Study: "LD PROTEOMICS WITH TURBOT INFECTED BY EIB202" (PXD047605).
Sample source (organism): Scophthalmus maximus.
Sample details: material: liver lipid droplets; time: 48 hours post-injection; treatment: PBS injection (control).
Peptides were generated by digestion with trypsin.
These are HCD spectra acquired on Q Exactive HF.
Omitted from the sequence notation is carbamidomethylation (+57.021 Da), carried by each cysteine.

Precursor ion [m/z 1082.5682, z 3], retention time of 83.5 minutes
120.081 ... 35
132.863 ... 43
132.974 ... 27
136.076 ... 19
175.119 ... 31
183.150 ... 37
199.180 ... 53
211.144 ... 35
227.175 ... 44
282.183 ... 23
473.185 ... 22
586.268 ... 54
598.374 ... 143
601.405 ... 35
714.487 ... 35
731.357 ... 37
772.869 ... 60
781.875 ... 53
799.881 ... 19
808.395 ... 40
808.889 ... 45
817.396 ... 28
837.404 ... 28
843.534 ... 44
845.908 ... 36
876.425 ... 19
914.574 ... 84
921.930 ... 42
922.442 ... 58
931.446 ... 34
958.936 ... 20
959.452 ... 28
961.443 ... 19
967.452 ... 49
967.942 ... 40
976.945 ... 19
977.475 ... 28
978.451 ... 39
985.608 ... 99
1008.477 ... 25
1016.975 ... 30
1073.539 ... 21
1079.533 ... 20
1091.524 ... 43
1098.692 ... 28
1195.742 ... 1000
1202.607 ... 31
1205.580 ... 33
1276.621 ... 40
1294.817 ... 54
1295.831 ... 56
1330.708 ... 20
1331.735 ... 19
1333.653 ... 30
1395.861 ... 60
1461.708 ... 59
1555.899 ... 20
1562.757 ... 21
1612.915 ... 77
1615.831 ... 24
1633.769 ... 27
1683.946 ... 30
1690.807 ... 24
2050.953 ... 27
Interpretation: LLEDDPHSALNAGQTAGCTVPLAAELSLLLR, 99%
PTMs: only the fixed ones
Formula: C140H233N39O47S
Calculated mass: 3244.6762 Da
Error: +2.0 ppm
Intensity explained: 84%
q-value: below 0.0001
Residues the ladder does not order: E3-D5, P6-A9, S27-L30
Peak assignments: 175.12 y1 | 183.15 int PL-28 | 199.18 a2 | 211.14 int PL | 227.18 b2 | 282.18 int PLA | 586.27 b5 | 598.37 y11^2 | 601.41 y5 | 714.49 y6 | 731.36 b14^2 | 772.87 b15-18^2 | 781.88 b15^2 | 808.40 b16-18^2 | 808.89 b16-17^2 | 817.40 b16^2 | 837.40 b17-17^2 | 843.53 y7 | 845.91 b17^2 | 914.57 y8 | 967.45 b19-18^2 | 967.94 b19-17^2 | 978.45 b9 | 985.61 y9 | 1016.98 b20-18^2 | 1073.54 b10-18 | 1091.52 b10 | 1098.69 y10 | 1195.74 y11 | 1205.58 b11 | 1276.62 b12 | 1294.82 y12 | 1295.83 y12 isotope | 1330.71 y26^2 | 1333.65 b13 | 1395.86 y13 | 1461.71 b14 | 1555.90 y14 | 1562.76 b15 | 1612.92 y15 | 1633.77 b16 | 1683.95 y16 | 1690.81 b17 | 2050.95 b20